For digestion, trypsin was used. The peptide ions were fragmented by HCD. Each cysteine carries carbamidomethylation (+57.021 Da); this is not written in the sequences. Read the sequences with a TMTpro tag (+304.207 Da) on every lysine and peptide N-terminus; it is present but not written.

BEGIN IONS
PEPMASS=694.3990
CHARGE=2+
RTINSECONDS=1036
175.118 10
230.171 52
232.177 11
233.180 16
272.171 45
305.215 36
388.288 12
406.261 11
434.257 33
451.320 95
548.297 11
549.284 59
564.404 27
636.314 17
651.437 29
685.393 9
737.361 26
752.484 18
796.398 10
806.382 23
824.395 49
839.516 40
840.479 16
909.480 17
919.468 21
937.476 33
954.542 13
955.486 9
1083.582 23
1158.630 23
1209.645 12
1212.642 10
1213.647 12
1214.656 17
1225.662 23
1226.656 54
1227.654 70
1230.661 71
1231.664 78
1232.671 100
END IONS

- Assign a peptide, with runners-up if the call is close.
  * EDSTSIK | 0.99

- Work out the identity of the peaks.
  451.320 [y(1) +K]; 564.404 [y(2) +I]; 651.437 [y(3) +S]; 752.484 [y(4) +T]; 839.516 [y(5) +S]; 954.542 [y(6) +D]; 434.257 [b(1) +E]; 549.284 [b(2) +D]; 636.314 [b(3) +S]; 737.361 [b(4) +T]; 824.395 [b(5) +S]; 937.476 [b(6) +I]; 806.382 [b(5)-H2O]; 919.468 [b(6)-H2O]; 406.261 [a(1)]; 796.398 [a(5)]; 909.480 [a(6)]; 685.393 [p-H2O++]; 305.215 [cleaved tag]

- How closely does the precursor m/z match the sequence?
  The calculated m/z comes out at 694.3999, for an error of -1.2 ppm.

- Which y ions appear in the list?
  y1, y2, y3, y4, y5 and y6.

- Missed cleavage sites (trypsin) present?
  Zero.

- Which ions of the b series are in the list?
  b1, b2, b3, b4, b5 and b6.